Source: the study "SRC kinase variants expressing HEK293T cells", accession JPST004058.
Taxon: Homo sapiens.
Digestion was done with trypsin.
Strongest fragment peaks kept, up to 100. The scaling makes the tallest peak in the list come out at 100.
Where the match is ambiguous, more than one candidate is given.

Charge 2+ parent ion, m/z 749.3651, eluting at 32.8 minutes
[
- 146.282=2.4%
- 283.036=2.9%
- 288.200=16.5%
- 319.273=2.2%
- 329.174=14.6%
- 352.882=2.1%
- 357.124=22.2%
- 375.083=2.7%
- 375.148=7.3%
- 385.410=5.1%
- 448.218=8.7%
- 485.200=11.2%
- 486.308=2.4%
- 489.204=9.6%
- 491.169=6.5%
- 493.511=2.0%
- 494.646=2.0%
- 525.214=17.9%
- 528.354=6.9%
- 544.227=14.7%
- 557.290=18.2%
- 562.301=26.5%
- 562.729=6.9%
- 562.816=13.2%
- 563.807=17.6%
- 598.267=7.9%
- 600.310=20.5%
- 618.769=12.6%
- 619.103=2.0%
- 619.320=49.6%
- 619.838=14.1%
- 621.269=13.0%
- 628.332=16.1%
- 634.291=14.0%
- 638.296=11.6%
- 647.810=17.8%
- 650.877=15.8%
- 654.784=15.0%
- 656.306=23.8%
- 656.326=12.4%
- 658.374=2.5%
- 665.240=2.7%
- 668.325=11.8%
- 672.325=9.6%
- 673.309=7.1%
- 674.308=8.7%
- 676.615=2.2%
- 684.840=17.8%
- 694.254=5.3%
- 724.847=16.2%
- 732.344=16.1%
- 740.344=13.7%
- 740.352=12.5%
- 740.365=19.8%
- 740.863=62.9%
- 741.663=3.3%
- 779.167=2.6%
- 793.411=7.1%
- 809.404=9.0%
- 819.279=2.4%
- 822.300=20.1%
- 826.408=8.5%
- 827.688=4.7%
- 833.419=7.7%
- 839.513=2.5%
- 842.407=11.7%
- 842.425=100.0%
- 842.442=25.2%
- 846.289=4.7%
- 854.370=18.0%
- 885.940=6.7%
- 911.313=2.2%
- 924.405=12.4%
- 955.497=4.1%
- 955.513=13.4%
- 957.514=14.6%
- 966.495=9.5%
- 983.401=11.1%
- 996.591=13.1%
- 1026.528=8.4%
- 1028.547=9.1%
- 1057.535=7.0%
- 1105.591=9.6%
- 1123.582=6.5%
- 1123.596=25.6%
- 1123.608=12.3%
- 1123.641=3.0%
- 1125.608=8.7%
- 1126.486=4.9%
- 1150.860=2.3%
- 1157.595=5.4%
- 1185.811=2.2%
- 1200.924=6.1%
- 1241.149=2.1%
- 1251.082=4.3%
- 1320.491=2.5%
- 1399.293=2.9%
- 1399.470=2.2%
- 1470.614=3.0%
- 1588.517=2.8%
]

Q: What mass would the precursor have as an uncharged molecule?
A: The value is 1496.716 Da, the product of (m/z − 1.00728) and 2.

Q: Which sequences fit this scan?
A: EMNPALGIDC[+57.0215]LHK [firm]

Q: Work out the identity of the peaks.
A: y7 (842.425); precursor-NH3 2+ (740.863); y11 2+ (619.320); y10 2+ (562.301); y10 (1123.596); b6 (656.306); b3-H2O (357.124); y4 (557.290); b5-H2O (525.214); y12 2+ (684.840); precursor-H2O 2+ (740.352); b9-NH3 (924.405); b6-H2O (638.296); y5 (672.325); y10-H2O (1105.591); b8 (826.408); y9 (1026.528); y8 (955.497)

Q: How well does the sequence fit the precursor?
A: Calculated m/z: 749.3631; error: +2.7 ppm.